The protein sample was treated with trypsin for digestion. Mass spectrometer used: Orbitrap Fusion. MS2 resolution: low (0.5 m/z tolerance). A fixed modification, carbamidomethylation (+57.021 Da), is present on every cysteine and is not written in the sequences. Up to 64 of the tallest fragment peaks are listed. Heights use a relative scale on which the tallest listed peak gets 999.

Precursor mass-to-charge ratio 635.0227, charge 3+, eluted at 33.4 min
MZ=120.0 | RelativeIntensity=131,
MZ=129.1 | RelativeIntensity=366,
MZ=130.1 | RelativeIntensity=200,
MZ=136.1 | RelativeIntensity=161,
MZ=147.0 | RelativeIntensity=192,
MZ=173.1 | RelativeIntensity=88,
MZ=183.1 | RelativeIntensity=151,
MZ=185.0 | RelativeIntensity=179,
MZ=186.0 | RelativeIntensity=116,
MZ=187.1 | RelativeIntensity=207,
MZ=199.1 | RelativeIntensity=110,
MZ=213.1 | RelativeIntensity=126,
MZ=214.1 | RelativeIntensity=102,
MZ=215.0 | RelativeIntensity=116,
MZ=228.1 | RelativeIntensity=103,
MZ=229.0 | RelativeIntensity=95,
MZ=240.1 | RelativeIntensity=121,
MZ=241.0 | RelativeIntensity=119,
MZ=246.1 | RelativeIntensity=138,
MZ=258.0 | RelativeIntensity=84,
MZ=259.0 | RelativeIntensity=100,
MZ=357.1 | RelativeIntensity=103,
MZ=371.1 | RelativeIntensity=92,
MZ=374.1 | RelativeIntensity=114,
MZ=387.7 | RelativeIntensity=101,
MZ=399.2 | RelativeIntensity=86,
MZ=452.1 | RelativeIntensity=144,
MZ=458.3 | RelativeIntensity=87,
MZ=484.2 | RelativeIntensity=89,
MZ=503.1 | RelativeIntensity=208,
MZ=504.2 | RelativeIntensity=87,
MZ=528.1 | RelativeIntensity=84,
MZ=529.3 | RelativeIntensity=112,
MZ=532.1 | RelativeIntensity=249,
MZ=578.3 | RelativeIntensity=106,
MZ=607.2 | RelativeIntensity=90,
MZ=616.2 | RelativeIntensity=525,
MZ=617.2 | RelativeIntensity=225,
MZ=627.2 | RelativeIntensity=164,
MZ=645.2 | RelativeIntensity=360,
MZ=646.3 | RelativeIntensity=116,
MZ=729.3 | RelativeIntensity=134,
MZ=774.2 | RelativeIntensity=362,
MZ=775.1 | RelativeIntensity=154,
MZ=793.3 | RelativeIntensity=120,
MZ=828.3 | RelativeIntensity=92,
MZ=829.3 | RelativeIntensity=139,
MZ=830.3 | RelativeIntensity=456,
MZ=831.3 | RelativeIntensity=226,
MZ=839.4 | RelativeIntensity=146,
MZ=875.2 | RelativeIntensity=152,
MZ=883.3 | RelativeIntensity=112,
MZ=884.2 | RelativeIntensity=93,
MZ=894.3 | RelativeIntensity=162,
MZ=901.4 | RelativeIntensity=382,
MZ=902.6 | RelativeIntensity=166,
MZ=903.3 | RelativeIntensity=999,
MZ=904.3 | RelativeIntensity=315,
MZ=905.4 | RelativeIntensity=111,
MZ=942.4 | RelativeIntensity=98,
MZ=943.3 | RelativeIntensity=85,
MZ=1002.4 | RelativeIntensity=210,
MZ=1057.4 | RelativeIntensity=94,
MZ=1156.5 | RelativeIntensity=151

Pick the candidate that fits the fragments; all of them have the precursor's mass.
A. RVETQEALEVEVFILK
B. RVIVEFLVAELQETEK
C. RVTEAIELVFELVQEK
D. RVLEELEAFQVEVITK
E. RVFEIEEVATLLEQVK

Candidate E. Matched fragment ions of the b and y series: 6 for A, 4 for B, 6 for C, 5 for D and 16 for E.

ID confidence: confident, 99%
Matched peaks: 147.0 (y1) | 246.1 (y2) | 374.1 (y3) | 503.1 (y4) | 616.2 (y5) | 729.3 (y6) | 830.3 (y7) | 901.4 (y8) | 532.1 (b4) | 645.2 (b5) | 774.2 (b6) | 387.7 (b6^2) | 903.3 (b7) | 452.1 (b7^2) | 1002.4 (b8) | 829.3 (b14^2) | 627.2 (b5-H2O) | 528.1 (b9-H2O^2) | 1156.5 (b10-H2O) | 120.0 (F immonium) | 504.2 (y4 M+1) | 617.2 (y5 M+1) | 646.3 (b5 M+1) | 775.1 (b6 M+1) | 831.3 (y7 M+1) | 904.3 (b7 M+1)